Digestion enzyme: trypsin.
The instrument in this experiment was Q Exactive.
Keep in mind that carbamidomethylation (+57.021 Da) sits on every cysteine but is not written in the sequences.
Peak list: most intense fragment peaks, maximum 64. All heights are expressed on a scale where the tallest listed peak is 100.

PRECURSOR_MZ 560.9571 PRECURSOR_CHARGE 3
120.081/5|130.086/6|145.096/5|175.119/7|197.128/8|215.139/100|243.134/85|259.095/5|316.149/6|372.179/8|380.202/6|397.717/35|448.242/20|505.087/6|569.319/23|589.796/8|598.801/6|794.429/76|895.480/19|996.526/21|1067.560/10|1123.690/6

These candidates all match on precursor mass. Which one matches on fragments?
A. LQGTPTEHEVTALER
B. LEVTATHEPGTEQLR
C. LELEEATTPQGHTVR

C, peptide LELEEATTPQGHTVR. Matched b and y ions: 1 for A, 2 for B and 10 for C.

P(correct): 0.99
Peaks accounted for: 175.119 = y1; 215.139 = a2; 243.134 = b2; 259.095 = internal EE; 372.179 = internal ELE; 397.717 = y7++; 448.242 = y8++; 569.319 = y5; 589.796 = y11-H2O++; 598.801 = y11++; 794.429 = y7; 895.480 = y8; 996.526 = y9; 1067.560 = y10